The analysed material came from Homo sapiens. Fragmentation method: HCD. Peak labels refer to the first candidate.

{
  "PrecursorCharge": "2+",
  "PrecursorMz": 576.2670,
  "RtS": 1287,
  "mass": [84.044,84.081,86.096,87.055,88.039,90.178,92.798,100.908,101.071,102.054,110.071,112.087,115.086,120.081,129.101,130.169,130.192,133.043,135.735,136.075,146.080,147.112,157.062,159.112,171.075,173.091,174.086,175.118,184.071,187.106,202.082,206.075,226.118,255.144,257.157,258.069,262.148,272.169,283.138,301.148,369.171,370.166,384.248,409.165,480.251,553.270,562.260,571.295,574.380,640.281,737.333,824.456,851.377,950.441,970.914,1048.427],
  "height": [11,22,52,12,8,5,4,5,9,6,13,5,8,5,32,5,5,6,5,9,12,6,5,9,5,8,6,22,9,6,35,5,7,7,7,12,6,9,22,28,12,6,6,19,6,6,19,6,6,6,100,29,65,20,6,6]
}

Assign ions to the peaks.
* 175.118 = y1
* 262.148 = y2
* 480.251 = y4
* 640.281 = y5
* 737.333 = y6
* 369.171 = y6++
* 851.377 = y7
* 950.441 = y8
* 202.082 = b2
* 301.148 = b3
* 184.071 = b2-H2O
* 283.138 = b3-H2O
* 87.055 = a1
* 174.086 = a2
* 159.112 = int(SV-CO)
* 187.106 = int(SV)
* 112.087 = imm R-NH3
* 120.081 = imm F
* 133.043 = imm C(cam)

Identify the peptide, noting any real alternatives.
- NSVNPC[+57.0215]AFSR	99%

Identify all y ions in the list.
y1, y2, y4, y5, y6, y7 and y8.

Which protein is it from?
Low-density lipoprotein receptor-related protein 2 (LRP2, P98164), residues 1699 to 1708.